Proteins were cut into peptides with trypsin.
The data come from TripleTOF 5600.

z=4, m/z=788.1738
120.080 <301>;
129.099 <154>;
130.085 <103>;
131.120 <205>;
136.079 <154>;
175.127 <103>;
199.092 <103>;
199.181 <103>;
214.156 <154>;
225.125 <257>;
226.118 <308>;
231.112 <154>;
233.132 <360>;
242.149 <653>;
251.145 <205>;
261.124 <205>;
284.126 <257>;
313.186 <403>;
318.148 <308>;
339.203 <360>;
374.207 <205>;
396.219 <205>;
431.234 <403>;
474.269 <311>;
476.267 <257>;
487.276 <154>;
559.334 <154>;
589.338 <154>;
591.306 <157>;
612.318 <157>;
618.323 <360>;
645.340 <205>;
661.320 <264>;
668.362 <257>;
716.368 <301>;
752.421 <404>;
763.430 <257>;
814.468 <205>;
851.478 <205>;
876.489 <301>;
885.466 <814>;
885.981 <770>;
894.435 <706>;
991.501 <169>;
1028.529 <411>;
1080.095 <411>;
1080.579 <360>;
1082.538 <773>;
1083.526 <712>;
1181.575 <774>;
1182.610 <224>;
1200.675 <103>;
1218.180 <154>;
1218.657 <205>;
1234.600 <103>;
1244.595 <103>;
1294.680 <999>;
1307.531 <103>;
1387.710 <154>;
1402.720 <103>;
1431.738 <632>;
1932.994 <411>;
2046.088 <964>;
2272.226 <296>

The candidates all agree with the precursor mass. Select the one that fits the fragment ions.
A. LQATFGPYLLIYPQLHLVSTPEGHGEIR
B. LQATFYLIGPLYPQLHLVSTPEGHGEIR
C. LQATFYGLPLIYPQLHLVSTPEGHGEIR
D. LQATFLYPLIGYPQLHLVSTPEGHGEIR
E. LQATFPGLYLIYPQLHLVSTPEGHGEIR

A, LQATFGPYLLIYPQLHLVSTPEGHGEIR. Totals of matched b and y ions: 17 for A, 13 for B, 14 for C, 12 for D and 15 for E.

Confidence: confident, 99%
Annotation: 120.080 imm. F, 214.156 a2+, 225.125 b2-NH3+, 226.118 internal PQ, 242.149 b2+, 261.124 internal PY, 284.126 internal PEG, 313.186 b3+, 339.203 internal PQL, 374.207 internal PYL, 396.219 b4-H2O+, 474.269 y4+, 591.306 y11++, 618.323 b6+, 716.368 y13++, 885.466 y16++, 894.435 y8+, 1080.095 y19++, 1082.538 y10+, 1181.575 y11+, 1200.675 b11-NH3+, 1218.180 y21++, 1294.680 y12+, 1431.738 y13+, 1932.994 y17+, 2046.088 y18+, 2272.226 y20+